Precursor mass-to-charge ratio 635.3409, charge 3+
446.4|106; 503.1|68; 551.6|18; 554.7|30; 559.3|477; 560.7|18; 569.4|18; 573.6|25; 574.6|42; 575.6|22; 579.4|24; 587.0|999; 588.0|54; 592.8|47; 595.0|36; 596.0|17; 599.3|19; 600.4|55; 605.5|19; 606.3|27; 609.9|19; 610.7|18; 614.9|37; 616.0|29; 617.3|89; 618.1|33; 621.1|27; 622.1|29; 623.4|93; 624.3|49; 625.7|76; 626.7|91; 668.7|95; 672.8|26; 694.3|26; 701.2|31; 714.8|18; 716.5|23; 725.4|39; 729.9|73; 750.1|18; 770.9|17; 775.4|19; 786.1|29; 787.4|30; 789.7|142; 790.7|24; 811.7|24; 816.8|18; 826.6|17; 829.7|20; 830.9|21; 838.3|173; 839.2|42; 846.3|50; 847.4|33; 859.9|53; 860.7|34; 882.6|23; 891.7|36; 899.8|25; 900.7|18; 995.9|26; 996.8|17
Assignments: {"600.4": "y5", "595.0": "y11^2", "668.7": "y12^2 +F", "789.7": "y14^2 +EL", "838.3": "y15^2 +P", "787.4": "b8", "559.3": "y10^2 or y15^3"}
Assignment: AGTPELFAILPGHPDNVR - almost certain
Modified residues: none
Formula: C86H134N24O25
Theoretical neutral mass: 1902.9952 Da
Intensity explained: 25%
Cleavages seen: 6 of 17
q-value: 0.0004
Neutral mass: 1903.001 Da
Order not fixed by the main ion series: A1-T3, E5-L6, I9-H13, P14-R18

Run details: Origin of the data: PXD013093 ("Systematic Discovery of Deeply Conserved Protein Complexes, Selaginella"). The origin of the sample is Selaginella moellendorffii. The sample: run type: fraction series; material: green tissue; extract: native protein extract, size exclusion chromatography; fraction: SEC fraction 03. Digestion protease: trypsin. Spectrometer: Orbitrap Fusion Lumos. Fragment m/z values are accurate only to about 0.5.